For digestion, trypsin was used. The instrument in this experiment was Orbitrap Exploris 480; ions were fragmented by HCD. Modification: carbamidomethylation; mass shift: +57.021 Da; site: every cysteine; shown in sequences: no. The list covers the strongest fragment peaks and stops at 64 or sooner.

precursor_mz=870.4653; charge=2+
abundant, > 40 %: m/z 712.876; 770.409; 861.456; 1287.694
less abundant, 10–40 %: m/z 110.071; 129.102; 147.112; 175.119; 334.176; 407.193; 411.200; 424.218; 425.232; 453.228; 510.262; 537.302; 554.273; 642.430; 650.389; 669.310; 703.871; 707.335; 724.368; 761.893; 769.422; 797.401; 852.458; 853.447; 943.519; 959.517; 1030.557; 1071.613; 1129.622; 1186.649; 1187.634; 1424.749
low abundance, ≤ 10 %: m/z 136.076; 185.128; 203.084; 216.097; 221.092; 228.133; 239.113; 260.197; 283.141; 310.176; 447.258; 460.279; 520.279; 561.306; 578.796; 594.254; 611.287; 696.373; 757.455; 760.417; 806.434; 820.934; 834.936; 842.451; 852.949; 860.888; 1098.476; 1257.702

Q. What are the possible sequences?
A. {"AMLHTDKGEDLQLIR": "90%"}

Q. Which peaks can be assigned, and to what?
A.
m/z 110.071: imm H
m/z 175.119: y1
m/z 203.084: b2
m/z 239.113: internal HT
m/z 425.232: a4
m/z 453.228: b4
m/z 554.273: b5
m/z 642.430: y5
m/z 669.310: b6
m/z 703.871: y12-H2O^2
m/z 712.876: y12^2
m/z 757.455: y6
m/z 760.417: y13-H2O^2
m/z 769.422: y13^2
m/z 797.401: b7
m/z 834.936: y14^2
m/z 861.456: prec-H2O^2
m/z 943.519: y8
m/z 1071.613: y9
m/z 1098.476: b10
m/z 1186.649: y10
m/z 1287.694: y11
m/z 1424.749: y12

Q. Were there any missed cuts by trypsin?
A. 1, namely after K7.

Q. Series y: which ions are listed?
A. y1, y5, y6, y8, y9, y10, y11, y12, y13 and y14.